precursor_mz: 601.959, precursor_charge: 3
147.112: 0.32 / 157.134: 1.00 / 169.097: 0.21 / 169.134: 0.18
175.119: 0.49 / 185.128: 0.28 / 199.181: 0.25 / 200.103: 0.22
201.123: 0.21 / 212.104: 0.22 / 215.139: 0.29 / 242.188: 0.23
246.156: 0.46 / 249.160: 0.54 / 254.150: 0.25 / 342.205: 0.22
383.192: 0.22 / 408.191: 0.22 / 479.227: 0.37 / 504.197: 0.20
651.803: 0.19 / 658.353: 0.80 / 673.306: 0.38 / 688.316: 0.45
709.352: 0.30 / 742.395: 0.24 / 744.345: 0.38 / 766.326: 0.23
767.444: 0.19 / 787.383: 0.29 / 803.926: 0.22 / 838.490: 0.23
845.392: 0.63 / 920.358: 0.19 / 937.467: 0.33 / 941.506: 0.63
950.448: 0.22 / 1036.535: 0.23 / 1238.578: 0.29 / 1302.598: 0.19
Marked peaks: 175.119: y1 +R; 246.156: y2 +A; 658.353: y6; 709.352: y13²⁺; 920.358: b8
Sequence: RDDNSGQM(+15.99)LLPLSDAR
P(correct): 0.90
Other contenders: none close
Modified residues: oxidation on M8 | Chemical formula: C72H122N24O28S | Cleavages seen: 5 of 15 | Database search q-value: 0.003 | Organism: Rattus norvegicus | Order not fixed by the main ion series: R1-D3, N4-M8, P11-D14

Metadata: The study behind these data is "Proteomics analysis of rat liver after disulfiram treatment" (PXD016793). Taxonomy: Rattus norvegicus. Experimental condition: strain: Sprague-Dawley; material: liver; treatment: disulfiram; dose: 100 mg/kg body weight; medium: standard diet; time: 12 weeks. The proteins had been digested by trypsin. Instrument: Q Exactive (fragmentation by HCD).